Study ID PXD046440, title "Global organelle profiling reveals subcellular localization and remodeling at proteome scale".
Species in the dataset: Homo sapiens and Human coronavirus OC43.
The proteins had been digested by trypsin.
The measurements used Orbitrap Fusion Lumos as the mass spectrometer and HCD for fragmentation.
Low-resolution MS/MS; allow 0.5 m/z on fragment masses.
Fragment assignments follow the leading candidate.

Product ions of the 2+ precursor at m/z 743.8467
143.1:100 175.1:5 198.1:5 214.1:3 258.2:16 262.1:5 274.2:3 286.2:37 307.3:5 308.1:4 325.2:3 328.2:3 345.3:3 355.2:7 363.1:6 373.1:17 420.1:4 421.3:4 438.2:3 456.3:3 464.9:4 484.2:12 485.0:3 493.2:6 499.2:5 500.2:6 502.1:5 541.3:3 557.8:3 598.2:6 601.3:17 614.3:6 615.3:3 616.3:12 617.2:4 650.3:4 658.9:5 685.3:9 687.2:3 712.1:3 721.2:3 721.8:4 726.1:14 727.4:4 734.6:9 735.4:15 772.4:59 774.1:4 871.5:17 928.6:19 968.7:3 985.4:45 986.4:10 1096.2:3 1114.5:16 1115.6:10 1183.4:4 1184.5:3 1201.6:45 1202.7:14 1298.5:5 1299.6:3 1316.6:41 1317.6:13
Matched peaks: 175.1 -> y1 +R, 262.1 -> y2 +S, 363.1 -> y3 +T, 500.2 -> y4 +H, 614.3 -> y5 +N, 685.3 -> y6 +A, 772.4 -> y7 +S, 871.5 -> y8 +V, 928.6 -> y9 +G, 464.9 -> y9++, 985.4 -> y10 +G, 493.2 -> y10++, 1114.5 -> y11 +E, 557.8 -> y11++, 1201.6 -> y12 +S, 601.3 -> y12++, 1316.6 -> y13 +D, 658.9 -> y13++, 286.2 -> b2 +(cam)-ID, 373.1 -> b3 +S, 502.1 -> b4 +E, 616.3 -> b6 +GG, 1298.5 -> y13-H2O, 355.2 -> b3-H2O, 484.2 -> b4-H2O, 541.3 -> b5-H2O, 598.2 -> b6-H2O, 143.1 -> a1, 258.2 -> a2, 485.0 -> b4-H2O 13C, 615.3 -> y5 13C, 617.2 -> b6 13C, 986.4 -> y10 13C, 1115.6 -> y11 13C, 1202.7 -> y12 13C, 1317.6 -> y13 13C
Peptide call: (cam)-IDSEGGVSANHTSR
Match confidence: 0.80
Competing matches: something else (prob. 0.20)
Neutral mass: 1485.679 Da